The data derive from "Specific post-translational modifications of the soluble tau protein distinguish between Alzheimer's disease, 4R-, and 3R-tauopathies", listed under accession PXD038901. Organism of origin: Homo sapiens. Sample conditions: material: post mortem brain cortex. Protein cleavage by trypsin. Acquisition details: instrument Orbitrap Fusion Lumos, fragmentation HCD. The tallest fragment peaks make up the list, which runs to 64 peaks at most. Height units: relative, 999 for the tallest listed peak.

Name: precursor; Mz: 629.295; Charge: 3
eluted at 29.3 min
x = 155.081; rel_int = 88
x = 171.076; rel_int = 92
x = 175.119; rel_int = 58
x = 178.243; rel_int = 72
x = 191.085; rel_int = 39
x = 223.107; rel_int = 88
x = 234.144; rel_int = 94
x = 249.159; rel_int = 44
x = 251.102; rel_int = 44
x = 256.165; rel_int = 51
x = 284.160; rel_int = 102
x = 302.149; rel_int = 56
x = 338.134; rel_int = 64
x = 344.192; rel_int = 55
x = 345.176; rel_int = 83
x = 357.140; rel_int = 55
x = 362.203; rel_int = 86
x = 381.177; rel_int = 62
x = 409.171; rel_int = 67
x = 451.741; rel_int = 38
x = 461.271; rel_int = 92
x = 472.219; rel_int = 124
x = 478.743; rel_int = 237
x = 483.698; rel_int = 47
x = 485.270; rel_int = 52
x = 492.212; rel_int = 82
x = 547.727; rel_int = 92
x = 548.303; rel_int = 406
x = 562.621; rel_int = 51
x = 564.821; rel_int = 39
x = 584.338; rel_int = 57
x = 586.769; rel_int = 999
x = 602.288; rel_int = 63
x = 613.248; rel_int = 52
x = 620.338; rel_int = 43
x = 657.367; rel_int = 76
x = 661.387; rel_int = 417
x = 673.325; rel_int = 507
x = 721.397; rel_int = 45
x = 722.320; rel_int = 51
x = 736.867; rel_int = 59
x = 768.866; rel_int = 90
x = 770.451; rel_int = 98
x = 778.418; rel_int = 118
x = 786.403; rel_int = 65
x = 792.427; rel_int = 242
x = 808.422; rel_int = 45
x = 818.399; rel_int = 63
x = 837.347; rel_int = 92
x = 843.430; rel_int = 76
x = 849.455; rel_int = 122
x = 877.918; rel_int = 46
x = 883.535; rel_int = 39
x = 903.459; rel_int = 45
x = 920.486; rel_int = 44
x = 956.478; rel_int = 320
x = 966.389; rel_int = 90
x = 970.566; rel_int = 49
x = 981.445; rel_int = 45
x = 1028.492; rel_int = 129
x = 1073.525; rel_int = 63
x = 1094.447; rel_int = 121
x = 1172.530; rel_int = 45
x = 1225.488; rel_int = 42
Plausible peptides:
* MSM(+15.99)KEVDEQMLSVQSK | high, 85%
* M(+15.99)SMKEVDEQMLSVQSK | very low, 10%
Monoisotopic mass: 1884.8631 Da
Intensity explained: 34%
Backbone bonds with an ion: 10 of 15
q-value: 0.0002
Protein's organism: Homo sapiens
Measured neutral mass: 1884.863 Da
Residues the ladder does not order: S2-V6, S15-K16
Identified fragments (best match): 191.09: a2; 234.14: y2; 344.19: y3-H2O; 345.18: y3-NH3; 362.20: y3; 451.74: y8-H2O 2+; 461.27: y4; 483.70: b8 2+; 492.21: internal SM(+15.99)KE; 547.73: b9 2+; 548.30: y5; 613.25: b10 2+; 661.39: y6; 722.32: b6; 792.43: y7; 837.35: b7; 877.92: y15 2+; 903.46: y8-NH3; 920.49: y8; 966.39: b8; 1094.45: b9; 1225.49: b10